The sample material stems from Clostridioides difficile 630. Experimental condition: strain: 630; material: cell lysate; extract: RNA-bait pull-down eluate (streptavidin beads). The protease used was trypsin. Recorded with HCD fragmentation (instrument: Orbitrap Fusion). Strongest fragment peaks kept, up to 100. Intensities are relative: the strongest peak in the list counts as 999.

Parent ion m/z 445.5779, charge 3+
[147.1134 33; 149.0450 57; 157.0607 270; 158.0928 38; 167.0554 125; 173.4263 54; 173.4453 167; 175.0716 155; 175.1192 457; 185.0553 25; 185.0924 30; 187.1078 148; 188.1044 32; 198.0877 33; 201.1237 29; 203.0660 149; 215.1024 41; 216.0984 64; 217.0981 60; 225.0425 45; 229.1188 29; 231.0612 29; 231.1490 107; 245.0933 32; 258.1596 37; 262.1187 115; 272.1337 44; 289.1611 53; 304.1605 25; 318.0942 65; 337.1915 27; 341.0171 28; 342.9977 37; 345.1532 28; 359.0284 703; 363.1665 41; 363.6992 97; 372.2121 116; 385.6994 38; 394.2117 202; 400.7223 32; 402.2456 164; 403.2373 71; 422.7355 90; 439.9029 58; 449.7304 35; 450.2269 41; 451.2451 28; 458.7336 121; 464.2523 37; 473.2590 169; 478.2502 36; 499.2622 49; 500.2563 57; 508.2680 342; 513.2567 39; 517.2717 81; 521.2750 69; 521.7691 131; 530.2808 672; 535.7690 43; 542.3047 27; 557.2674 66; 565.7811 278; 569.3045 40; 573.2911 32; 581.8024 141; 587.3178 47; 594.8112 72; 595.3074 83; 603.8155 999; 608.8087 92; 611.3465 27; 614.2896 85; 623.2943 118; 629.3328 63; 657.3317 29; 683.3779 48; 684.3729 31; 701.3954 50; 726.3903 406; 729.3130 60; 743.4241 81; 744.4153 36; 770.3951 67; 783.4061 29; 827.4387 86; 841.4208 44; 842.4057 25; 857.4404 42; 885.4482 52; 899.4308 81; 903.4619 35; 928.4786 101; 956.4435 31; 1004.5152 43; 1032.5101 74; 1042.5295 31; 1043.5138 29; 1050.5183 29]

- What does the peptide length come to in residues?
  The peptide has 11 residues.

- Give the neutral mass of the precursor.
  1333.712 Da, obtained as 3 × (m/z − 1.00728).

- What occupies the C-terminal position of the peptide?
  R = arginine.

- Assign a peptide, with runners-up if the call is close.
    KFNTTPSRVER 0.99

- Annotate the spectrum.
  175.1192 = y1 +R, 304.1605 = y2 +E, 372.2121 = y6(2+), 422.7355 = y7(2+) +T, 473.2590 = y8(2+) +T, 530.2808 = y9(2+) +N, 603.8155 = y10(2+) +F, 158.0928 = y1-17, 542.3047 = y4-17, 629.3328 = y5-17, 726.3903 = y6-17, 363.6992 = y6-17(2+), 827.4387 = y7-17, 928.4786 = y8-17, 464.2523 = y8-18(2+), 1042.5295 = y9-17, 521.2750 = y9-18(2+), 521.7691 = y9-17(2+), 594.8112 = y10-18(2+), 595.3074 = y10-17(2+), 258.1596 = b2-18, 439.9029 = precursor-17(3+), 185.0924 = internal PS, 188.1044 = internal NT-28, 198.0877 = internal NT-18, 201.1237 = internal VE-28, 216.0984 = internal NT, 229.1188 = internal VE, 262.1187 = internal FN, 345.1532 = internal FNT-18, 363.1665 = internal FNT, 569.3045 = internal PSRVE

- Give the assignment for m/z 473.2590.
  The ion observed at m/z 473.2590 is y8(2+). It represents the last 8 residues (TTPSRVER), charge 2+.

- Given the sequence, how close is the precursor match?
  m/z (calc) = 445.5774; error = +1.2 ppm.